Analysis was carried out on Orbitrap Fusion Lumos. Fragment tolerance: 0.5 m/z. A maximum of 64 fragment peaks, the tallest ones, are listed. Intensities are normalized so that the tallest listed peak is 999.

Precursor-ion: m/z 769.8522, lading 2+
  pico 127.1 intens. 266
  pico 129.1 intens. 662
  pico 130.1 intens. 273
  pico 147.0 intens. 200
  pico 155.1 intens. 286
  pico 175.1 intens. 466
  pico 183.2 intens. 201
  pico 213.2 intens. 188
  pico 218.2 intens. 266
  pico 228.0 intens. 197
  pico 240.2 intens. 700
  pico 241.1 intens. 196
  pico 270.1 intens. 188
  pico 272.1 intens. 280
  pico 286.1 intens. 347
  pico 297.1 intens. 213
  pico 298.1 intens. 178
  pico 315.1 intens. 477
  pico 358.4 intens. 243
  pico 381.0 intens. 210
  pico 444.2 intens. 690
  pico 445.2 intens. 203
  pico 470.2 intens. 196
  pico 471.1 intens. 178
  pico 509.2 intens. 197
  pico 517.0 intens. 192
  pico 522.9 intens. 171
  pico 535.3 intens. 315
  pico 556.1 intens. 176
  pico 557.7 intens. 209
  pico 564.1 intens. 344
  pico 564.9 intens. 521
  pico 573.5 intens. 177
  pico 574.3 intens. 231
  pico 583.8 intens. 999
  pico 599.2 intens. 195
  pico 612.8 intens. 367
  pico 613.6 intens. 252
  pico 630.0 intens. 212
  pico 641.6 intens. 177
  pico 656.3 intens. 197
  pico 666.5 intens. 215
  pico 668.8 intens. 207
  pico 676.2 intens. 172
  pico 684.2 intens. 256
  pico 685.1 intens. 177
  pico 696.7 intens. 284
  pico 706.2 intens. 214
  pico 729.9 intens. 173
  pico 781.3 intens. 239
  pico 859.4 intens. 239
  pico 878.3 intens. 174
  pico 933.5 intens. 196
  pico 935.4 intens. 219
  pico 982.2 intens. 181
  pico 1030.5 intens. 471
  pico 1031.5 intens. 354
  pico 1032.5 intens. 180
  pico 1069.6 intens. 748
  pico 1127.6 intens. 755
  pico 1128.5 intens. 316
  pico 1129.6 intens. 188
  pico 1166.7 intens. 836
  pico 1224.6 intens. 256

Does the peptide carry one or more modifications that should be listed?
Yep: acetylation on the N-terminus.

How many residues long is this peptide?
15 residues long.

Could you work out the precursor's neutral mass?
With 1.00728 as the proton mass, (m/z − 1.00728) × 2 = 1537.690 Da.

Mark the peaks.
ion	m/z
y1 +K	147.0
y2 +A	218.2
y4 +PE	444.2
y9	933.5
y10 +P	1030.5
y11 +P	1127.6
y11^2	564.1
y12 +P	1224.6
y12^2	612.8
b3 +(ac)-SQG	315.1
b5 +PP	509.2
y1-H2O	129.1
b2-H2O	240.2
b3-H2O	297.1
y4 isotope	445.2
y10 isotope	1031.5
y11 isotope	1128.5

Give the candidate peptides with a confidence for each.
(ac)-SQGPPPGESSEPEAK (very high)